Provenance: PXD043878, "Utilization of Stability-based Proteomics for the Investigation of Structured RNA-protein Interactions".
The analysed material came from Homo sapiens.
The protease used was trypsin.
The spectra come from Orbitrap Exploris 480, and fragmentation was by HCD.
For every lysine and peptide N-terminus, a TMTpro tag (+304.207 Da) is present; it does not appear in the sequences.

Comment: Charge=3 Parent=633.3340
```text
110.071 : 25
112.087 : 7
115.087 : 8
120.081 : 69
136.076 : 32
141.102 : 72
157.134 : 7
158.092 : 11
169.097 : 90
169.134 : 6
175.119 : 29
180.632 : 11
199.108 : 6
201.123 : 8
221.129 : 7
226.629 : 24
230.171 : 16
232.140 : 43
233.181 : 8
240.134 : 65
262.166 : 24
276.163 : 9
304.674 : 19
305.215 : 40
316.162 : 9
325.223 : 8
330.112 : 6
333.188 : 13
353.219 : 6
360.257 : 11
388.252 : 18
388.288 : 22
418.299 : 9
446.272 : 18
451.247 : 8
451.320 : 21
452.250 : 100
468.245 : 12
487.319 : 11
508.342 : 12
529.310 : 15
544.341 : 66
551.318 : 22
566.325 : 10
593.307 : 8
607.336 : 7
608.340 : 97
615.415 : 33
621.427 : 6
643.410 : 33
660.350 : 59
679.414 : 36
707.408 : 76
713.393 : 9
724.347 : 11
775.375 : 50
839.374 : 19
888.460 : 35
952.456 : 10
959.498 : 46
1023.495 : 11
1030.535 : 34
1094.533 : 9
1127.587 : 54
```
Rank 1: M[Oxidation]VGVPAALDMM[Oxidation]LTGR
Match probability: 70%
Not ruled out: M[Oxidation]VGVPAALDM[Oxidation]MLTGR - 30%
Localization is not certain.
Organism: Homo sapiens
Measured neutral mass: 1896.980 Da
Peak assignments under the best match: 112.087 = R-NH3 immonium; 158.092 = y1-NH3; 175.119 = y1; 232.140 = y2; 240.134 = int. PAA; 305.215 = tag ion; 316.162 = y3-NH3; 333.188 = y3; 353.219 = int. VGVP; 446.272 = y4; 452.250 = b1; 468.245 = int. PAALD; 487.319 = b2-CH4SO; 529.310 = y5-CH4SO; 544.341 = b3-CH4SO; 551.318 = b2; 593.307 = y5; 608.340 = b3; 643.410 = b4-CH4SO; 660.350 = y6-CH4SO; 679.414 = a4; 707.408 = b4; 724.347 = y6; 775.375 = y7-CH4SO; 839.374 = y7; 888.460 = y8-CH4SO; 952.456 = y8; 959.498 = y9-CH4SO; 1023.495 = y9; 1030.535 = y10-CH4SO; 1094.533 = y10; 1127.587 = y11-CH4SO